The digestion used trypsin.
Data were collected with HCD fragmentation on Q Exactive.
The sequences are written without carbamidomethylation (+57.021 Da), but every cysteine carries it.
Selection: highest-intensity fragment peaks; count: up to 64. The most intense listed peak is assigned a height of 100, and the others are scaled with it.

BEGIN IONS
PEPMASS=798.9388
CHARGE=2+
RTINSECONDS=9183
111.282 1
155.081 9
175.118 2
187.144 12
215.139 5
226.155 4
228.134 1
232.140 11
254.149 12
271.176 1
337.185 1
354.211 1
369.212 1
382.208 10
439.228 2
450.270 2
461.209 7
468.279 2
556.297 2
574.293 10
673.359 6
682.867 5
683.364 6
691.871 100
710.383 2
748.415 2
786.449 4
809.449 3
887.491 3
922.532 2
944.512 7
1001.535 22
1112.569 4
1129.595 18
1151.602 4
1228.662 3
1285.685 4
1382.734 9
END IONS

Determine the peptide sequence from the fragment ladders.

A neutral mass of 1595.863 Da follows from the precursor at m/z 798.9388 with charge 2+.

The y series goes from the C-terminus, and its starting value is water plus a proton (19.018):
y1 175.118: +156.100 = R
y2 232.140: +57.022 = G
y? 461.209: +229.069 = a gap that fits D + N (order open)
y? 574.293: +113.084 = L/I
y? 673.359: +99.066 = V
y? 786.449: +113.090 = L/I
y? 887.491: +101.042 = T
y? 944.512: +57.021 = G
y? 1001.535: +57.023 = G
y? 1129.595: +128.060 = Q
y? 1228.662: +99.067 = V
y? 1285.685: +57.023 = G
y? 1382.734: +97.049 = P
From the end of the y ladder to the whole peptide (MH+): 214.14 = a gap that fits L/I + T (order open)

In the b series, reading runs from the N-terminus and begins at a proton (1.007):
b2 215.139: +214.132 = a gap that fits L/I + T (order open)
b4 369.212: +154.073 = a gap that fits G + P (order open)
b5 468.279: +99.067 = V
b? 710.383: +242.104 = a gap that fits N + Q (order open)

Together the steps give [gap 214.132]PGVQGGTLVL[gap 229.069]GR, with each open stretch written as its mass. L = Leu or Ile.

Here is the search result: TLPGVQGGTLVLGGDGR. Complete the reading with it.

TL weighs 214.132, for the gap of 214.132.
GGD weighs 229.070, for the gap of 229.069.
Peptide mass: 1595.863 Da (calculated).

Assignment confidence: high
Peak identities:
PG internal 155.081
y(1)+ 175.118
a(2)+ 187.144
b(2)+ 215.139
VQ internal 228.134
y(2)+ 232.140
PGV internal 254.149
b(4)+ 369.212
PGVQ internal 382.208
PGVQG internal 439.228
b(5)-H2O+ 450.270
y(5)+ 461.209
b(5)+ 468.279
y(12)-H2O++ 556.297
y(6)+ 574.293
y(7)+ 673.359
y(15)-H2O++ 682.867
y(15)-NH3++ 683.364
y(15)++ 691.871
b(8)+ 710.383
y(16)++ 748.415
y(8)+ 786.449
y(9)+ 887.491
y(10)+ 944.512
y(11)+ 1001.535
y(12)-NH3+ 1112.569
y(12)+ 1129.595
y(13)+ 1228.662
y(14)+ 1285.685
y(15)+ 1382.734